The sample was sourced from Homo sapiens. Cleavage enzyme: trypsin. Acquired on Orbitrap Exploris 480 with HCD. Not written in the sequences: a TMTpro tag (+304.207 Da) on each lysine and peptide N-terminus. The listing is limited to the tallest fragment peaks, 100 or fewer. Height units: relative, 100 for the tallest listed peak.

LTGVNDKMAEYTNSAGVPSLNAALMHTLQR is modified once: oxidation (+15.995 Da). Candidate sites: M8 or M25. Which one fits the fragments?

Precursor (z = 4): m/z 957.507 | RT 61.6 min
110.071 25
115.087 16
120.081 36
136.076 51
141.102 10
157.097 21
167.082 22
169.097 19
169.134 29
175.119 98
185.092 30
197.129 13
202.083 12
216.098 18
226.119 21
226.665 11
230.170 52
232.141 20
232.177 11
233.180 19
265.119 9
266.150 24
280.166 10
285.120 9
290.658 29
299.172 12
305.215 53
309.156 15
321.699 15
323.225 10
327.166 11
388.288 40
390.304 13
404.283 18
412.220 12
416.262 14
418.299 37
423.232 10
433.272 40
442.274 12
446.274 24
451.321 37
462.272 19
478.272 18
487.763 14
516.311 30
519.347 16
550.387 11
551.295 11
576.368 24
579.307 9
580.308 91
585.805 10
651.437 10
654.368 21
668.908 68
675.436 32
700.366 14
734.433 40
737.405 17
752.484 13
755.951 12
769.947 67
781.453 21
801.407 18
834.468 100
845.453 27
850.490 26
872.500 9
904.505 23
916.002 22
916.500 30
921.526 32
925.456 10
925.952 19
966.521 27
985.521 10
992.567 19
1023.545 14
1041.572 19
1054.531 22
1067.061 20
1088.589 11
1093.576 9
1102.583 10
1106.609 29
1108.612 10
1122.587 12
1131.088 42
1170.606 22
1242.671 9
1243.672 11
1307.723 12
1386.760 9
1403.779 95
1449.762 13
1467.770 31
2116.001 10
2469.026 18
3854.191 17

Evidence: b9++ at 769.947, b10++ at 834.468 and b16++ at 1131.088. Fits M25. Does not fit M8. The modification is assigned to M25: LTGVNDKMAEYTNSAGVPSLNAALM[Oxidation]HTLQR.

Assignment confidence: 99%
Fragment assignments: 110.071 [H immonium], 136.076 [Y immonium], 175.119 [y1], 216.098 [internal SAG], 299.172 [internal LNA], 305.215 [intact tag], 390.304 [a1], 412.220 [internal PSLN], 416.262 [y3], 418.299 [b1], 519.347 [b2], 576.368 [b3], 585.805 [y10++], 654.368 [y5], 668.908 [b7++], 675.436 [b4], 734.433 [b8++], 737.405 [y6-CH4SO], 769.947 [b9++], 801.407 [y6], 834.468 [b10++], 850.490 [y7-CH4SO], 904.505 [b6], 916.002 [b11++], 916.500 [b11++ 13C], 921.526 [y8-CH4SO], 966.521 [b12++], 985.521 [y8], 992.567 [y9-CH4SO], 1023.545 [b13++], 1067.061 [b14++], 1093.576 [b15-H2O++], 1102.583 [b15++], 1106.609 [y10-CH4SO], 1122.587 [b16-NH3++], 1131.088 [b16++], 1170.606 [y10], 1403.779 [y13-CH4SO], 1449.762 [y13-H2O], 1467.770 [y13]